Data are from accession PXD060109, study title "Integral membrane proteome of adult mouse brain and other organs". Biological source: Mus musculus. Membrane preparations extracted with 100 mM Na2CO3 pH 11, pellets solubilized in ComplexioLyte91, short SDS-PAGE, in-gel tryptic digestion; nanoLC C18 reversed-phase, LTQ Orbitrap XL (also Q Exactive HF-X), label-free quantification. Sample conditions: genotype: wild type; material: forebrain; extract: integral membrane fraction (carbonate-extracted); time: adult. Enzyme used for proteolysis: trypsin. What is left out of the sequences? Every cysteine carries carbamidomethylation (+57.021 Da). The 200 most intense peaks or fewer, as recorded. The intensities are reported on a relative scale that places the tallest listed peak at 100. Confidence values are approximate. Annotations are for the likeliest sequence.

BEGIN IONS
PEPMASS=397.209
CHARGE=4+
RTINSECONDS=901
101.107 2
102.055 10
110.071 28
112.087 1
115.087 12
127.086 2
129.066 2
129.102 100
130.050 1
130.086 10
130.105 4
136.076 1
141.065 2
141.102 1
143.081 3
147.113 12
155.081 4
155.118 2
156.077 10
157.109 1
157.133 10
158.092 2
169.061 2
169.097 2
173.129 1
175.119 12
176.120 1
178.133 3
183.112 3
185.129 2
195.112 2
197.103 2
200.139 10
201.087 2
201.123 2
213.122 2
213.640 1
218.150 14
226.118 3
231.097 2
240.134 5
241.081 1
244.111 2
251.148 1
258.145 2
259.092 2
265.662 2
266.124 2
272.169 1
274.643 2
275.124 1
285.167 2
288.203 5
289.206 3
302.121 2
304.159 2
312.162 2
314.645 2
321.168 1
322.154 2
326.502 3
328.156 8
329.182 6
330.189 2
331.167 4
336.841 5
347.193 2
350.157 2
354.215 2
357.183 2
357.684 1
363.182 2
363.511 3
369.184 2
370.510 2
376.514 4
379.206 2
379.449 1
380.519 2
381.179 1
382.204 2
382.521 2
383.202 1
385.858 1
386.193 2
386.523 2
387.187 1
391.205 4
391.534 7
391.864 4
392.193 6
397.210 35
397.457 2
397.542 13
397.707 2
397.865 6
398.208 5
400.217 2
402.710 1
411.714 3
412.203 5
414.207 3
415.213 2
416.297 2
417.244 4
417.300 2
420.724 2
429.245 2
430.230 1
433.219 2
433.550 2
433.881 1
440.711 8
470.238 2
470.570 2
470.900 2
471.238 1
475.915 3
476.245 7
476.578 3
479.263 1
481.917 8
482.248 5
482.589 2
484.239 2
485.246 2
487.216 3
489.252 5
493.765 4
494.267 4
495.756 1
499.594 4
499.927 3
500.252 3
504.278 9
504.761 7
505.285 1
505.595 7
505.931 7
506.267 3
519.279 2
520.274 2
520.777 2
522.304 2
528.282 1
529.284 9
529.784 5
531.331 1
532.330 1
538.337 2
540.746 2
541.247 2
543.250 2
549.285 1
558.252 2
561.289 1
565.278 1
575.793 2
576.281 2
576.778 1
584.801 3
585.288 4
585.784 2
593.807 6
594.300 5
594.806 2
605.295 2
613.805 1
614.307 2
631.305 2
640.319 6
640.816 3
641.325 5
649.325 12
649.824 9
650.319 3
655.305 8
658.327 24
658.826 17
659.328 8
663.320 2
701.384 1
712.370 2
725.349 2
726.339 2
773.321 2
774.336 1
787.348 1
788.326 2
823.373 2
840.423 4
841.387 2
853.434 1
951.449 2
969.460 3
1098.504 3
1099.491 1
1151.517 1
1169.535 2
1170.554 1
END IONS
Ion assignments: y1 = 147.113, y2 = 218.150, y3 = 347.193, y6 = 701.384, y7^2 = 429.245, y8^2 = 493.765, y9^2 = 529.284, y10^2 = 593.807, y11^2 = 658.327, y12^3 = 481.917, y13^3 = 505.595, y13^4 = 379.449, b2 = 143.081, b4 = 400.217, y1-H2O = 129.102, y1-NH3 = 130.086, y2-H2O = 200.139, y2-NH3 = 201.123, y3-H2O = 329.182, y8-NH3^2 = 485.246, y9-H2O^2 = 520.274, y9-NH3^2 = 520.777, y10-H2O^2 = 584.801, y10-NH3^2 = 585.288, y11-H2O^2 = 649.325, b3-H2O^2 = 127.086, b4-H2O = 382.204, a2 = 115.087, precursor^4 = 397.210, internal ERP = 383.202, internal KEE = 387.187, internal PEKE = 484.239, immonium K = 101.107, immonium E = 102.055, immonium R-NH3 = 112.087, y1-H2O 13C = 130.105, y3-H2O 13C = 330.189, y12^3 13C = 482.248, y8^2 13C = 494.267, y13^3 13C = 505.931, y13^3 13C2 = 506.267, y9^2 13C = 529.784, y10-NH3^2 13C = 585.784, y11-H2O^2 13C = 649.824, y11-H2O^2 13C2 = 650.319, y11^2 13C = 658.826, y11^2 13C2 = 659.328
Best candidate: AAKEEAERPEKEAK (99%)
Matched intensity: 46% | Bonds covered: 11 of 13 | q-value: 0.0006 | Measured neutral mass: 1584.807 Da | Residues whose order the peaks leave open: P9-K11